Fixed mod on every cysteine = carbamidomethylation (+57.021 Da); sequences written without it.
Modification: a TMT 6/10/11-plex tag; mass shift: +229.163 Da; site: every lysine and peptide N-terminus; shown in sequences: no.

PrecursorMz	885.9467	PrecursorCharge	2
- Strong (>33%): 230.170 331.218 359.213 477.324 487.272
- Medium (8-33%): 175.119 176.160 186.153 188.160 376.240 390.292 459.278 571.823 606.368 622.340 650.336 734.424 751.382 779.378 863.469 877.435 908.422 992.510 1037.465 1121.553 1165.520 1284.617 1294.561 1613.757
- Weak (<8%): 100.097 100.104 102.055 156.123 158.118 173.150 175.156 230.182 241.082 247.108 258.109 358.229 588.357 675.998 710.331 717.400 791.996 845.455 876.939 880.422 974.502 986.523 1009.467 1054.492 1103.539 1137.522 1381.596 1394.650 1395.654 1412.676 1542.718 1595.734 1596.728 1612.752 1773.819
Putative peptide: unidentified

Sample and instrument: The material is from Mus musculus. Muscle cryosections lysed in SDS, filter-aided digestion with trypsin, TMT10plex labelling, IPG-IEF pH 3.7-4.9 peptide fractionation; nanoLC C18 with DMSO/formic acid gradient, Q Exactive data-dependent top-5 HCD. Sample details: strain: C57BL/6 background; material: tibialis anterior muscle; health: mixed: healthy and Duchenne muscular dystrophy models; time: 16 weeks of age; multiplexed genotypes: wild type, mdx, mdx52 (3 mice each); fraction: IEF fraction 39. enzyme=trypsin. Mass spectrometer Q Exactive, fragmentation HCD.